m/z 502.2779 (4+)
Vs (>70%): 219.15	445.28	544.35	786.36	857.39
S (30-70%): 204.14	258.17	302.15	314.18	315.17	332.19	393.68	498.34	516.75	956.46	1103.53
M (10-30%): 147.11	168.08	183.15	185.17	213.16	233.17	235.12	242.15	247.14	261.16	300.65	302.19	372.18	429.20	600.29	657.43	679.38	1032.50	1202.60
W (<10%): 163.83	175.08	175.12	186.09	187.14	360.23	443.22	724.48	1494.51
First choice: FVPHHLDADAVFIVLQGK
Estimated confidence: high
Elemental formula: C95H144N24O24
Precursor error: +2.0 ppm
Backbone bonds with an ion: 10 of 17
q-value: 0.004
Observed mass: 2005.082 Da
Assigned peaks: 147.11: y1 | 185.17: int. IV-CO | 186.09: int. QG | 204.14: y2 | 213.16: int. IV | 219.15: a2 | 233.17: int. FI-CO | 235.12: int. PH | 242.15: int. LQ | 247.14: b2 | 261.16: int. FI | 314.18: y3-H2O | 315.17: y3-NH3 | 332.19: y3 | 360.23: int. VFI | 372.18: int. PHH | 445.28: y4 | 516.75: b9²⁺ | 544.35: y5 | 600.29: int. PHHLD | 657.43: y6 | 1032.50: b9 | 1103.53: b10 | 1202.60: b11

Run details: Origin (species): Arabidopsis thaliana. Experimental condition: strain: Col-0; genotype: wild type; extract: heat-stable protein fraction. The digestion used trypsin. The mass spectrometer used was Q Exactive HF, with HCD as the fragmentation method.